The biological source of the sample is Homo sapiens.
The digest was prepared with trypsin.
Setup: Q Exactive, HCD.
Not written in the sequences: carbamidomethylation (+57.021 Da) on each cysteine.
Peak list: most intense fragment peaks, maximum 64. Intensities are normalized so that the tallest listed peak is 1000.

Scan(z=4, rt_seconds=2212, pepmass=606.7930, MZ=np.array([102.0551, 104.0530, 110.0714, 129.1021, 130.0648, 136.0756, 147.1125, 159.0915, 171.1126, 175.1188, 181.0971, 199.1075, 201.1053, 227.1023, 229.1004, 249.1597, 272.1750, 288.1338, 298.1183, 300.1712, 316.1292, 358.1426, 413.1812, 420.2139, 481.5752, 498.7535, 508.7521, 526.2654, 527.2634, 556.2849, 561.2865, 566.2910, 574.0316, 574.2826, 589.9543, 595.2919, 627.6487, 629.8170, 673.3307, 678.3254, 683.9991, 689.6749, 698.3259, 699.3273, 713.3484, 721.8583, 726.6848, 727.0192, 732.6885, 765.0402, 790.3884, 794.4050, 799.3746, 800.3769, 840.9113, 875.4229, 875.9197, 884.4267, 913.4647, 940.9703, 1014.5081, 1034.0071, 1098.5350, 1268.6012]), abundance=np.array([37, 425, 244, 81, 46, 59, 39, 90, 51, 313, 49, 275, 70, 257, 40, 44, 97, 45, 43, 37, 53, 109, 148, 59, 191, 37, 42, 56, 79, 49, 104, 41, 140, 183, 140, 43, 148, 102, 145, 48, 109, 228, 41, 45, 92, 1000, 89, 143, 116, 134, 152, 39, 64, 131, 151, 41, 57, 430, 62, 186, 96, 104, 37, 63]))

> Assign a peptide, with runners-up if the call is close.
MPEWLSTHPSHGNRVEYLDR (prob. 99%)

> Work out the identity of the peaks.
102.0551  Imm-E
104.0530  Imm-M
110.0714  Imm-H
136.0756  Imm-Y
159.0915  Imm-W
175.1188  y1
199.1075  int(PE-28)
201.1053  a2
227.1023  int(PE)
229.1004  b2
272.1750  int(WL-28)
288.1338  int(EW-28)
298.1183  int(EW-18)
300.1712  int(WL)
316.1292  int(EW)
358.1426  b3
413.1812  int(PEW)
420.2139  y10^3
481.5752  y12^3
526.2654  int(PEWL)
527.2634  y13^3
561.2865  y9^2
566.2910  y4
574.0316  y19^4
574.2826  y19^4 iso1
589.9543  y15^3
627.6487  y16^3
629.8170  y10^2
673.3307  y11^2
689.6749  y17^3
713.3484  y12-17^2
721.8583  y12^2
732.6885  y18^3
765.0402  y19^3
790.3884  y13^2
794.4050  y6
840.9113  y14^2
875.4229  y15-18^2
875.9197  y15-17^2
884.4267  y15^2
940.9703  y16^2
1034.0071  y17^2
1098.5350  y18^2